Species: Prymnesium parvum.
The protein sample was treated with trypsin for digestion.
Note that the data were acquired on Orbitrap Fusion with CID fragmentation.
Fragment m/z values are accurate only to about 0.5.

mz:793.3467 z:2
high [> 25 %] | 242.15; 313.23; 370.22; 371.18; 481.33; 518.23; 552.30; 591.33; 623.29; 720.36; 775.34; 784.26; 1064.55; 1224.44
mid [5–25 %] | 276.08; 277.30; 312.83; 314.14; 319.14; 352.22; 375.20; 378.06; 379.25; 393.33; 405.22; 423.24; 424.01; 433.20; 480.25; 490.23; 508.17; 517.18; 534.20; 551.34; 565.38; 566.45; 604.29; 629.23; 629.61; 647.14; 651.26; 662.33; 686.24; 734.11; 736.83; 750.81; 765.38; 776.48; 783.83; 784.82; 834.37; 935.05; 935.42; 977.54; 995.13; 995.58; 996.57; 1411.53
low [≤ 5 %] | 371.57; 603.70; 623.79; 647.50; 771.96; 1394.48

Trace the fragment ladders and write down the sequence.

With m/z 793.3467 and charge 2+, the precursor has a neutral mass of 1584.679 Da.

y series | from C-terminus | start H2O + H+ (19.018):
y 319.14: +300.12 = a gap that fits H + Y, or N + W (order open)
y 433.20: +114.06 = N
y 534.20: +101.00 = T
y 591.33: +57.13 = G
y 720.36: +129.03 = E
y 834.37: +114.01 = N
y 935.42: +101.05 = T
y 1064.55: +129.13 = E
y 1224.44: +159.89 = C(+57.02)
The whole peptide (MH+) lies 361.25 above the last y ion, matching a gap that this step does not resolve

b ladder, starting at 1.007 for a proton, read from the N-terminus:
b 651.26: +650.25 = a gap that this step does not resolve
b 995.58: +344.32 = a gap that this step does not resolve
b 1411.53: +415.95 = a gap that this step does not resolve
Delta (MH+ - H2O - last b): 156.15 = R

Given the precursor mass, the b ion at 1411.53 and the y ion at 319.14 break bonds that are 143.98 apart: a gap that fits G + S (order open)

These steps get as far as [gap 361.25]C[+57.0215]ETNEGTN[gap 143.98]R, leaving the gaps open.

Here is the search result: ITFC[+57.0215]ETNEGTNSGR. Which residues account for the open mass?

ITF accounts for the 361.25 gap (calc. 361.200).
SG accounts for the 143.98 gap (calc. 144.053).
The peptide's calculated mass is 1584.684 Da.

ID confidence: 99%
Interpreted peaks:
* 591.33 = y6
* 784.26 = parent-H2O^2
* 1064.55 = y10
* 720.36 = y7
* 623.29 = a5
* 1224.44 = y11
* 686.24 = y12^2
* 935.42 = y9
* 995.58 = b8
* 834.37 = y8
* 517.18 = y5-NH3
* 534.20 = y5
* 433.20 = y4
* 1411.53 = b13
* 651.26 = b5
* 319.14 = y3
* 977.54 = b8-H2O
* 736.83 = y13^2
* 996.57 = b8 isotope